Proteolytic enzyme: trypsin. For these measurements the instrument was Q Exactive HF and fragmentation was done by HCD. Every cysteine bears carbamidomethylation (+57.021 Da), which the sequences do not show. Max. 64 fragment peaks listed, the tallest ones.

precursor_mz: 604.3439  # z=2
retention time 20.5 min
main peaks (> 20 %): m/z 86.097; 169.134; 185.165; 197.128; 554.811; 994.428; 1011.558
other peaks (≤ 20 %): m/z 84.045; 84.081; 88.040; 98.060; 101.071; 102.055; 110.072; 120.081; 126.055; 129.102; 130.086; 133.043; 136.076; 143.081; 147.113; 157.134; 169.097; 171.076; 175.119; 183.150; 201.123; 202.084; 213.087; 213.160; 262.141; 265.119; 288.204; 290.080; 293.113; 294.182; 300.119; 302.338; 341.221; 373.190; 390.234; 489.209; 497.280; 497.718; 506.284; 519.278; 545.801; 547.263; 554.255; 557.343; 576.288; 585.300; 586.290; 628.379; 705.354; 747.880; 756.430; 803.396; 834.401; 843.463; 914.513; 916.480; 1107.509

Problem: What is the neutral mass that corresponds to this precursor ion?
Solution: Neutral mass = 2 × (m/z − 1.00728) = 1206.673 Da.

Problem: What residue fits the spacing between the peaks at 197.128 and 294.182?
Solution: Taking the difference yields 97.054, in agreement with proline (P), residue mass 97.053.

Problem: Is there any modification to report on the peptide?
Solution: Nope.

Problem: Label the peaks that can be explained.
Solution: 84.045: Imm-Q-NH3; 86.097: Imm-L/I; 101.071: Imm-Q; 169.097: PA internal; 169.134: a2; 175.119: y1; 197.128: b2; 294.182: b3; 497.280: y10-H2O(2+); 506.284: y10(2+); 545.801: y11-H2O(2+); 554.811: y11(2+); 557.343: y5; 628.379: y6; 756.430: y7; 843.463: y8; 914.513: y9; 1011.558: y10

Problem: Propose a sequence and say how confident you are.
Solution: VPPASQAPITAR (secure)

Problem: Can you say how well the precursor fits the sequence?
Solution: The theoretical m/z is 604.3433, which gives an error of +1.0 ppm.

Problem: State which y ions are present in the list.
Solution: y1, y5, y6, y7, y8, y9, y10 and y11.